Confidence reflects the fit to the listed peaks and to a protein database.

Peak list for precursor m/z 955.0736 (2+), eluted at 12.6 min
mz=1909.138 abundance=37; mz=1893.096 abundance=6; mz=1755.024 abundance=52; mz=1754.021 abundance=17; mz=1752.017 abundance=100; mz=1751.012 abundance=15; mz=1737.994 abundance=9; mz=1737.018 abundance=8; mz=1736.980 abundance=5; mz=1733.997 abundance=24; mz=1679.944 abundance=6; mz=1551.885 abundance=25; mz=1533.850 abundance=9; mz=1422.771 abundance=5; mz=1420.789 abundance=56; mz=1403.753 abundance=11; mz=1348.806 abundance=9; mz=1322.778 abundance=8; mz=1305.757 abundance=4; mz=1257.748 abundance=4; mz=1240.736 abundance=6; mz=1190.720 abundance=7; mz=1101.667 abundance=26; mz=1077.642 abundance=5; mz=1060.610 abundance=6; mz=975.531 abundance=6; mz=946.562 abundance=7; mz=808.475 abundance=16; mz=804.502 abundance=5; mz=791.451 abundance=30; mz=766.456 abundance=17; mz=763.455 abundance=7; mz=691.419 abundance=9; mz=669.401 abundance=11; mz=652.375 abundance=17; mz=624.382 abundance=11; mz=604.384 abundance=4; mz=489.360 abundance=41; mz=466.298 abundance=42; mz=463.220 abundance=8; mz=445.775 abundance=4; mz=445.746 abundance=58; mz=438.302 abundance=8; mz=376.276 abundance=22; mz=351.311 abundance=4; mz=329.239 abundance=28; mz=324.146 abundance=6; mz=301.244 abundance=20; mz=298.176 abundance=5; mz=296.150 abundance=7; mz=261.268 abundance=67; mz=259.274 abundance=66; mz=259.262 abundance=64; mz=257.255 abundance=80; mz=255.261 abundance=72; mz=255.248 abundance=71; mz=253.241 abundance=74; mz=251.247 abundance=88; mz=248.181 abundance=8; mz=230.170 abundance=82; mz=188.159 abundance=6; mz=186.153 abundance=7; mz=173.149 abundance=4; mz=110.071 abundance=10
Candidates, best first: {"[+229.1629]-VHWRPSIISDLK[+229.1629]": "99%"}
Modifications: a TMT 6/10/11-plex tag on the N-terminus and a TMT 6/10/11-plex tag on K12
Error: -1.3 ppm
Explained intensity: 32%
Cleavages seen: 9 of 11
Residues the ladder does not order: P5-I7
Annotation: imm(H) = 110.071, whole tag = 230.170, int(PSI) = 298.176, a1 = 301.244, b1 = 329.239, y1 = 376.276, a2 = 438.302, b2 = 466.298, y2 = 489.360, y3 = 604.384, a3 = 624.382, b3 = 652.375, y4 = 691.419, b4-17 = 791.451, y5 = 804.502, b4 = 808.475, precursor-17^2 = 946.562, b6-17 = 975.531, y8 = 1101.667, y9-17 = 1240.736, b9 = 1305.757, b10-17 = 1403.753, b10 = 1420.789, precursor = 1909.138

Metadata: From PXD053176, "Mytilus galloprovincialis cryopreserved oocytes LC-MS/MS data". The sample originates from Mytilus galloprovincialis. The sample: material: oocytes; multiplexed conditions: seawater control, DMSO 1.5 M, ethylene glycol 1.5 M, each cryoprotectant with flash freezing or monitored slow freezing; fraction: 8. Protein cleavage by trypsin. Spectrometer: LTQ Orbitrap Elite.